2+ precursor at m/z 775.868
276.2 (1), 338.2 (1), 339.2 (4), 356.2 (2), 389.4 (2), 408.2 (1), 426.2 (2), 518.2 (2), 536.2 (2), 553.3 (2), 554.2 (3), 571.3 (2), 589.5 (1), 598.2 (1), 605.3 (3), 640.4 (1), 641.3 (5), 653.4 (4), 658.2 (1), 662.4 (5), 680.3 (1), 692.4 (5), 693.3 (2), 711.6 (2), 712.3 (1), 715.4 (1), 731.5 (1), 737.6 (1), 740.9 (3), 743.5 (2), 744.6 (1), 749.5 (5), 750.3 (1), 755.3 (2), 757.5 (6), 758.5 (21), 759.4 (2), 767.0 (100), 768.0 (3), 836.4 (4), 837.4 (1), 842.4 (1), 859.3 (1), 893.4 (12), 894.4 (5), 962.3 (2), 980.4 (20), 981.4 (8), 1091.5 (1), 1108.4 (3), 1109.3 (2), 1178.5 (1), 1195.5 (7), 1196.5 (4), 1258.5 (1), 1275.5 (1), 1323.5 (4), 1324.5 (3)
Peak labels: 339.2 b3-NH3, 389.4 y3, 426.2 b4-NH3, 518.2 y4, 553.3 b5-H2O, 554.2 b5-NH3, 571.3 b5, 605.3 y5, 641.3 b6-NH3, 662.4 y13²⁺, 692.4 y6, 693.3 y6+i, 767.0 prec-H2O²⁺, 836.4 y8, 837.4 y8+i, 893.4 y9, 894.4 y9+i, 980.4 y10, 981.4 y10+i, 1108.4 y11, 1109.3 y11+i, 1195.5 y12, 1196.5 y12+i, 1275.5 b13, 1323.5 y13, 1324.5 y13+i
Candidate sequences:
  QVQSQSGGSSSEIEK - near certain, 99%
Modifications: none | Elemental formula: C61H103N19O28 | Matched intensity: 74% | Residues whose order the peaks leave open: Q1-V2, G8-S9, E14-K15

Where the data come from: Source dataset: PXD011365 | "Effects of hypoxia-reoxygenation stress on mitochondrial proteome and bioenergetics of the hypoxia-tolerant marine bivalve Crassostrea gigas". The specimen is from Magallana gigas. Sample conditions: material: gill mitochondria; extract: phosphoprotein-enriched mitochondrial proteins. enzyme=trypsin. Fragment masses are of low resolution, good to about 0.5 m/z.